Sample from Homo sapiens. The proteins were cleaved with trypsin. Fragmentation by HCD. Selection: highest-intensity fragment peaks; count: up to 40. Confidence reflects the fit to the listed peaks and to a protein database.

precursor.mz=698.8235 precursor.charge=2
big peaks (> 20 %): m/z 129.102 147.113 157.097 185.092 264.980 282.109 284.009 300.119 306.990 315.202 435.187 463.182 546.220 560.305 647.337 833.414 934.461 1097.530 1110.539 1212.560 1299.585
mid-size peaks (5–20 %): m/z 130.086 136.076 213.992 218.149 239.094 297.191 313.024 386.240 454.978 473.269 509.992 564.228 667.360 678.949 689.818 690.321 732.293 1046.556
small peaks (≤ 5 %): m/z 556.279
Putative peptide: PSDYTWSSSAPAK
Reliability: 99%
Other contenders: none in contention
Intensity explained: 82% | Backbone bonds with an ion: 12 of 12 | Order not shown by the fragments: none
Fragment annotation: y1 at 147.113, y2 at 218.149, y3 at 315.202, y4 at 386.240, y5 at 473.269, y6 at 560.305, y7 at 647.337, y8 at 833.414, y9 at 934.461, y10 at 1097.530, y11 at 1212.560, y12 at 1299.585, b2 at 185.092, b3 at 300.119, b4 at 463.182, b5 at 564.228, y1-H2O at 129.102, y1-NH3 at 130.086, y3-H2O at 297.191, b3-H2O at 282.109, b5-H2O at 546.220, b6-H2O at 732.293, a2 at 157.097, a4 at 435.187, precursor-H2O^2+ at 689.818, immonium Y at 136.076, precursor-H2O^2+ isotope at 690.321